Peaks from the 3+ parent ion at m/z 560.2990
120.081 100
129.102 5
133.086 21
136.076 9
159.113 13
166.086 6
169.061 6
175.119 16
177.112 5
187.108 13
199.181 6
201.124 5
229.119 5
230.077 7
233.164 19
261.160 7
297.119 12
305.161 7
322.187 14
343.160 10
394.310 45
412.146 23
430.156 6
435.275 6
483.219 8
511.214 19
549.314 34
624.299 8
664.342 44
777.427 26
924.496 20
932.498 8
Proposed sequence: EGQDVLLFIDNIFR
ID confidence: 99%
PTMs: none
Chemical formula: C77H119N19O23
Precursor mass error: +1.5 ppm
Intensity explained: 74%
Bonds covered: 8 of 13
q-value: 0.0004
Residues whose order the peaks leave open: E1-D4, V5-L7
Ion assignments: y(1) (175.119) | y(2) (322.187) | y(3) (435.275) | y(4) (549.314) | y(5) (664.342) | y(6) (777.427) | y(7) (924.496) | b(4) (430.156) | y(2)-NH3 (305.161) | b(2)-H2O (169.061) | b(3)-H2O (297.119) | b(4)-H2O (412.146) | b(5)-H2O (511.214) | b(6)-H2O (624.299) | internal ID-CO (201.124) | internal ID (229.119) | internal DN (230.077) | internal LF-CO (233.164) | internal LF (261.160) | internal QDV (343.160) | immonium F (120.081)

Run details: Species of origin: Mus musculus. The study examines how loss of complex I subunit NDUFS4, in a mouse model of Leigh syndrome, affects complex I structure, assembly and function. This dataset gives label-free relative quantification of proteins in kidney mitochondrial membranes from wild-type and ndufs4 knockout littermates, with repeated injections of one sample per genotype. Sample conditions: material: kidney mitochondrial membranes; genotype: wild type; health: healthy; time: age 4-5 weeks. The proteins had been digested by trypsin. Data were collected with HCD fragmentation on Q Exactive HF.